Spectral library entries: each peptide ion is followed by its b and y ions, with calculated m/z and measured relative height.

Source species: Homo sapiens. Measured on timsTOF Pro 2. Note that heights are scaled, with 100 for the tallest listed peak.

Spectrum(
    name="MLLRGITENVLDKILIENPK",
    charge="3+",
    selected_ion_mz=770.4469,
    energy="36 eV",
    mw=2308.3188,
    x=np.array([358.21,358.22,477.80,487.25,514.32,514.78,535.32,564.32,591.86,600.34,684.42,698.41,713.42,785.47,826.50,855.50,914.51,954.60,1028.56,1033.59,1240.71,1355.74]),
    h=np.array([30,83,76,69,73,95,78,89,55,40,46,100,46,89,63,58,31,50,43,47,35,46]),
    assignment=["y3","b3","y8^2","y4","b4","b9^2","y9^2","b10^2","y10^2","y5","b6","y12^2","y6","b7","y7","b15^2","b8","y8","b9","b18^2","b11","b12"]
)

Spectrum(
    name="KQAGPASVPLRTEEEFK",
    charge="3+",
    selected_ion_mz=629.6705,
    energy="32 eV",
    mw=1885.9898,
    x=np.array([294.18,328.20,385.22,423.22,553.33,574.80,624.34,667.85,668.37,681.31,732.89,739.41,751.90,780.41,797.42,815.93,870.95,879.95,1148.59,1247.66,1334.70]),
    h=np.array([28,37,13,17,21,39,62,30,40,33,20,19,29,43,44,33,32,100,23,9,26]),
    assignment=["y2","b3","b4","y3","b11^2","y9^2","y10^2","y11^2","b13^2","y5","b14^2","b8","y13^2","y14^2","b15^2","y15^2","b16^2","y16^2","y9","y10","y11"]
)

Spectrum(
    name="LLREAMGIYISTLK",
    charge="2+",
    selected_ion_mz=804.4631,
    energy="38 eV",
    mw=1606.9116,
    x=np.array([260.20,361.24,383.28,448.28,512.32,561.36,583.36,714.40,724.42,771.42,837.51,884.50,894.53,1025.57,1047.57,1096.61,1160.65,1225.65,1247.68,1348.73,1461.81]),
    h=np.array([40,41,43,70,50,49,45,18,31,43,4,100,72,6,82,35,26,16,21,57,37]),
    assignment=["y2","y3","b3","y4","b4","y5","b5","b6","y6","b7","y7","b8","y8","y9","b9","y10","b10","y11","b11","b12","b13"]
)

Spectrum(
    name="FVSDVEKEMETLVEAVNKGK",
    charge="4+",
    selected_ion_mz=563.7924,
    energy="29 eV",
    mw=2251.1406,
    x=np.array([332.23,334.18,422.75,446.27,449.20,529.81,545.34,616.38,704.84,745.42,754.37,788.42,844.49,852.95,854.41]),
    h=np.array([95,82,97,67,68,100,78,66,8,60,70,63,51,46,85]),
    assignment=["y3","b3","y8^2","y4","b4","y10^2","y5","y6","b12^2","y7","b13^2","y14^2","y8","y15^2","b15^2"]
)